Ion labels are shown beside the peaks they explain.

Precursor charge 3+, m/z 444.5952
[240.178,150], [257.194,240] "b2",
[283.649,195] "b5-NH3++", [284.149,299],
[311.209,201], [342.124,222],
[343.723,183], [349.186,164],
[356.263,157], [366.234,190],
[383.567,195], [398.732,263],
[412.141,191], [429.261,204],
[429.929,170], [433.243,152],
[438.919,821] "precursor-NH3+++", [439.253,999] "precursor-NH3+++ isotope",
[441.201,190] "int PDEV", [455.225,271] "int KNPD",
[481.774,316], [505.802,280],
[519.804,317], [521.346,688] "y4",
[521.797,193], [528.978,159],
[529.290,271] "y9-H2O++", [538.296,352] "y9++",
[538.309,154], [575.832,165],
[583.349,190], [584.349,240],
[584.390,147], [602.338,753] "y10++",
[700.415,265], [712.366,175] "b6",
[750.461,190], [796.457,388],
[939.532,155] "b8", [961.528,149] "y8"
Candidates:
  KKNPDEVKKVF, probability 99%
Elemental formula: C61H102N16O17 | Calculated monoisotopic mass: 1330.7609 Da | Mass error: +2.2 ppm | Intensity explained: 48% | Backbone bonds with an ion: 6 of 10 | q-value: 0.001 | From protein: Parvalbumin alpha (Pvalb, P32848) | Protein's organism: Mus musculus

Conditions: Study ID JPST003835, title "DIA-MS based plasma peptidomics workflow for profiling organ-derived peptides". The sample originates from Mus musculus. Conditions of this sample: material: muscle; extract: endogenous peptide extract. The peptides were not produced by a protease digestion step. MS/MS acquired on timsTOF HT.